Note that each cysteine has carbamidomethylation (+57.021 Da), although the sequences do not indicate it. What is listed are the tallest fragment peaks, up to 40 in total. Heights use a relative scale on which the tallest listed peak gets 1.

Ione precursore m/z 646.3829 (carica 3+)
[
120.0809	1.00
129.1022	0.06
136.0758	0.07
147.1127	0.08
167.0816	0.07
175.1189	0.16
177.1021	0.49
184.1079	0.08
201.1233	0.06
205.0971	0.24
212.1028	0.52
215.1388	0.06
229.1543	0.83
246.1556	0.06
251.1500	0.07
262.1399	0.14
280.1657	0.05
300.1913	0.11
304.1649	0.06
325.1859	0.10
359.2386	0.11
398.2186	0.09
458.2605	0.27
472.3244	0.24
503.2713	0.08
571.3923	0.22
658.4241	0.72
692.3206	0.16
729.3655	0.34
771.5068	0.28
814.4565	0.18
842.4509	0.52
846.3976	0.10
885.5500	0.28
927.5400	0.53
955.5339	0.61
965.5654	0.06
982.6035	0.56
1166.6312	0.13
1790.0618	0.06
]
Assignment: FGAARPELLPNISVLLAR
P(correct): 0.99
Chemical formula: C89H149N25O23 | Precursor error: +0.5 ppm | Intensity explained: 78% | Bond coverage: 14 of 17 | Precursor neutral mass: 1936.127 Da | Residues the ladder does not order: A3-R5, P6-E7
Peaks accounted for: 120.0809 -> immonium F | 175.1189 -> y1 | 177.1021 -> a2 | 184.1079 -> internal-PN-CO | 201.1233 -> internal-IS | 205.0971 -> b2 | 212.1028 -> internal-PN | 246.1556 -> y2 | 300.1913 -> internal-ISV | 325.1859 -> internal-LPN | 359.2386 -> y3 | 472.3244 -> y4 | 503.2713 -> b5 | 571.3923 -> y5 | 658.4241 -> y6 | 729.3655 -> b7 | 771.5068 -> y7 | 814.4565 -> a8 | 842.4509 -> b8 | 885.5500 -> y8 | 927.5400 -> a9 | 955.5339 -> b9 | 982.6035 -> y9 | 1166.6312 -> b11 | 1790.0618 -> y17

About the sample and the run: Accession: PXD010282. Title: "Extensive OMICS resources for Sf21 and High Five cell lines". The study covers Spodoptera frugiperda and Trichoplusia ni. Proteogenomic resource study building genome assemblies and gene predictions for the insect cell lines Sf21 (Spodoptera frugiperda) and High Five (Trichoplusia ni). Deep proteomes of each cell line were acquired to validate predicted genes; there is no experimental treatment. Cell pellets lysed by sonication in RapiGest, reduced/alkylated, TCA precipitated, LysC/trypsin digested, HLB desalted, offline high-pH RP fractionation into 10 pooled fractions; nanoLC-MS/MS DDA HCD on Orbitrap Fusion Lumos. The sample: strain: Sf21; material: cells; extract: tryptic peptides, high pH reversed-phase prefractionated; method: MaxQuant Andromeda peak list, HCD FTMS. The proteins were cleaved with trypsin. Charge deconvolution was applied to those fragments whose charge was readable.